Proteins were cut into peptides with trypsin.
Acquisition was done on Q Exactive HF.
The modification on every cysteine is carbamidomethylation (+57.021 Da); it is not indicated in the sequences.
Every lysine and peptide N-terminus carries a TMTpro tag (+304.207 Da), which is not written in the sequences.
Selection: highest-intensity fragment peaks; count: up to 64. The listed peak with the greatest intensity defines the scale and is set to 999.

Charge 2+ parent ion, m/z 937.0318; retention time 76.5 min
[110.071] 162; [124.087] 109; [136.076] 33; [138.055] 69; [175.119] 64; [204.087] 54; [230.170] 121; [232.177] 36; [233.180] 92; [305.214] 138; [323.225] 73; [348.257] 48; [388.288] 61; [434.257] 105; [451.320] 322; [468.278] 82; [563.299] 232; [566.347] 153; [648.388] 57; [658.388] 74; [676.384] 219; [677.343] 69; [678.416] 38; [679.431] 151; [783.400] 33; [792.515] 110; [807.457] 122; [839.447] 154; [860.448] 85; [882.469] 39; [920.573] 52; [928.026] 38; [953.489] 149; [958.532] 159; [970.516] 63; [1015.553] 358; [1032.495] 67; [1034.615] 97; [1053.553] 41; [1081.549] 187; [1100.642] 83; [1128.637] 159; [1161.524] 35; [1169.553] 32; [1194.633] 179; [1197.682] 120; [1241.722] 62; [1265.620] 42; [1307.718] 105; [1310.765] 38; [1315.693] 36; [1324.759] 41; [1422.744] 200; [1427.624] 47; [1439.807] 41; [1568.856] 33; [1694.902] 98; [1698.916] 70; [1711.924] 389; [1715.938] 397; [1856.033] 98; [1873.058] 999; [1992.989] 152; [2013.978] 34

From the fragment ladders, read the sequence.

Precursor m/z 937.0318 at 2+ works out to 1872.049 Da neutral mass.

For the y series, read from the C-terminus and start from water plus a proton (19.018):
y1 451.320: +432.302 = K(+304.21)
y2 566.347: +115.027 = D
y3 679.431: +113.084 = L/I
y4 792.515: +113.084 = L/I
y5 920.573: +128.058 = Q
y6 1034.615: +114.042 = N
y7 1197.682: +163.067 = Y
y8 1310.765: +113.083 = L/I
y9 1439.807: +129.042 = E
Delta (MH+ - last y): 433.25 = E with the terminal +304.21

b ladder from the N-terminus, baseline proton = 1.007:
b1 434.257: +433.250 = E with the terminal +304.21
b2 563.299: +129.042 = E
b3 676.384: +113.085 = L/I
b4 839.447: +163.063 = Y
b5 953.489: +114.042 = N
b6 1081.549: +128.060 = Q
b7 1194.633: +113.084 = L/I
b8 1307.718: +113.085 = L/I
b9 1422.744: +115.026 = D
Last b ion to whole peptide (MH+, less water): 432.30 = K(+304.21)

EEIYNQLLDK matches; calculated mass 1872.049 Da. These steps cannot tell L from I.

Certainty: confident, 99%
Peaks accounted for:
m/z 136.076: Y immonium
m/z 305.214: cleaved tag
m/z 434.257: b1
m/z 451.320: y1
m/z 563.299: b2
m/z 566.347: y2
m/z 648.388: a3
m/z 676.384: b3
m/z 679.431: y3
m/z 792.515: y4
m/z 839.447: b4
m/z 920.573: y5
m/z 928.026: precursor-H2O++
m/z 953.489: b5
m/z 1034.615: y6
m/z 1053.553: a6
m/z 1081.549: b6
m/z 1194.633: b7
m/z 1197.682: y7
m/z 1307.718: b8
m/z 1310.765: y8
m/z 1422.744: b9
m/z 1439.807: y9
m/z 1873.058: precursor